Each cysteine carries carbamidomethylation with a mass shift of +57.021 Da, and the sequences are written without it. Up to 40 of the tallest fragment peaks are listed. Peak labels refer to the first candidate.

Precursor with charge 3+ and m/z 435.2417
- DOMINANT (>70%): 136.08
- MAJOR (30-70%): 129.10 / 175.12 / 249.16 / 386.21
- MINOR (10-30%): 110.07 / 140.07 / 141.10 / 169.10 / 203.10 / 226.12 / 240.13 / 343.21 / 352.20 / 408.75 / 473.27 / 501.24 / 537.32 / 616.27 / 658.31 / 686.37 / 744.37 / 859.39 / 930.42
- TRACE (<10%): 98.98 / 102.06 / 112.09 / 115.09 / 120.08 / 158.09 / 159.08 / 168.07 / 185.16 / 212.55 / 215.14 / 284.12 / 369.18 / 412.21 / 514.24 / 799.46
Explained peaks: y1+ +R 175.12; y3+ +PA 343.21; y6++ +GFR 352.20; y7++ +I 408.75; y8++ +E 473.27; y9++ +K 537.32; y1-NH3+ 158.09; y6-NH3+ 686.37; y7-NH3+ 799.46; a2+ 203.10; imm E 102.06; imm R-NH3 112.09; imm F 120.08
Best hit: TEKEIGFRPAR 99%
Chemical formula: C57H94N18O17
Calculated monoisotopic mass: 1302.7044 Da
Precursor mass error: -0.9 ppm
Matched intensity: 27%
Bond coverage: 6 of 10
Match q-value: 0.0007

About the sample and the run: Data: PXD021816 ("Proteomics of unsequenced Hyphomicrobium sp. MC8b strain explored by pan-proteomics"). Taxonomy: Hyphomicrobium sp. MC8b. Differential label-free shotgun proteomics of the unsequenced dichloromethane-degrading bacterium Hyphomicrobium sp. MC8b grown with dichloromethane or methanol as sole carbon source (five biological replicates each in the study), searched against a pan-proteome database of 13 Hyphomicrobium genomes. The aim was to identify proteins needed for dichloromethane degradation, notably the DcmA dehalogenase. The digestion used trypsin. The instrument was Q Exactive HF.